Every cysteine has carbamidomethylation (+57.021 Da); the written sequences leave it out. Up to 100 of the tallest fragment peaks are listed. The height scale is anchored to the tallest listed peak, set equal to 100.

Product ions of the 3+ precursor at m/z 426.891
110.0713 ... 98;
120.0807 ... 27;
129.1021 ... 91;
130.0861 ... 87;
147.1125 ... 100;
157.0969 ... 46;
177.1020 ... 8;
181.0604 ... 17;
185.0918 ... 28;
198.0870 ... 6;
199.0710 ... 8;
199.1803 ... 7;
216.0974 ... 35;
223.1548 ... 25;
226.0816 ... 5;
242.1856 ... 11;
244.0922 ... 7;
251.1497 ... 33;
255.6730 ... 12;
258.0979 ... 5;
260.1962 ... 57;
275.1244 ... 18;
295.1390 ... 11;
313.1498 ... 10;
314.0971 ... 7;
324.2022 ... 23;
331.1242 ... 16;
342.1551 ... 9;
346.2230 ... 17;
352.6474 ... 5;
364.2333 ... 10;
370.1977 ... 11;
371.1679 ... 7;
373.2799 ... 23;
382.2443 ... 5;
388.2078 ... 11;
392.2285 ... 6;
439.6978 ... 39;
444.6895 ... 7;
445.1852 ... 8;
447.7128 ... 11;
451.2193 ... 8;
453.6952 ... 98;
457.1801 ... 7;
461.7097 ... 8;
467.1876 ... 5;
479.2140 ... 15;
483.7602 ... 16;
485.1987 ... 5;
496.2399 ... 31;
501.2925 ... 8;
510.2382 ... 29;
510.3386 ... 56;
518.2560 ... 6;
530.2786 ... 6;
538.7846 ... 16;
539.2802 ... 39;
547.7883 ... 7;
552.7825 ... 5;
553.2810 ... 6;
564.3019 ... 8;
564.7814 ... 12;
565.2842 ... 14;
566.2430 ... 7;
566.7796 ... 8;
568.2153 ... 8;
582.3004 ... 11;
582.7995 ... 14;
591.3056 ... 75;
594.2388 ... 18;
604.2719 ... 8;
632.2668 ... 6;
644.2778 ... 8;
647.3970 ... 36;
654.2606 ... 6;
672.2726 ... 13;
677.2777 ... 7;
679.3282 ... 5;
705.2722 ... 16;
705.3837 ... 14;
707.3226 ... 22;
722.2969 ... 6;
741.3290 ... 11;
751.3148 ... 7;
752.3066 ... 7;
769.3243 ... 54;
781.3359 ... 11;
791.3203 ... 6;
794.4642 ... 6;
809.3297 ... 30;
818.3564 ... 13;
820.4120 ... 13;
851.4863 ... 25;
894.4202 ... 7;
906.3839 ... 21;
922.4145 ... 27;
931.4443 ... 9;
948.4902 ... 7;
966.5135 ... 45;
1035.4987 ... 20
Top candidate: PSQN[Deamidated]GFHHILK
Confidence in the match: high, 99%
Mods: deamidation on N4
Elemental formula: C58H87N17O16
Calculated mass: 1277.6517 Da
Intensity explained: 72%
Annotated peaks: 110.0713: imm. H, 120.0807: imm. F, 129.1021: y1-18, 130.0861: y1-17, 147.1125: y1, 157.0969: a2, 185.0918: b2, 198.0870: int. SQ-18, 216.0974: int. SQ, 223.1548: int. HI-28, 242.1856: y2-18, 244.0922: int. QN[Deamidated], 251.1497: int. HI, 255.6730: y4^2, 260.1962: y2, 275.1244: int. HH, 295.1390: b3-18, 313.1498: b3, 324.2022: y5^2, 331.1242: int. SQN[Deamidated], 342.1551: int. GFH, 364.2333: int. HIL, 373.2799: y3, 388.2078: int. HHI, 444.6895: b8-18^2, 445.1852: b8-17^2, 453.6952: b8^2, 457.1801: int. N[Deamidated]GFH, 467.1876: b5-18, 479.2140: int. GFHH, 483.7602: y8^2, 485.1987: b5, 501.2925: int. HHIL, 510.2382: b9^2, 510.3386: y4, 539.2802: y9-17^2, 547.7883: y9^2, 566.7796: b10^2, 582.3004: y10-18^2, 582.7995: y10-18^2 iso1, 591.3056: y10^2, 604.2719: a6, 632.2668: b6, 647.3970: y5, 741.3290: a7, 751.3148: b7-18, 769.3243: b7, 794.4642: y6, 851.4863: y7, 906.3839: b8, 966.5135: y8

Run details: The analysed material came from Homo sapiens. Fragmentation used: HCD.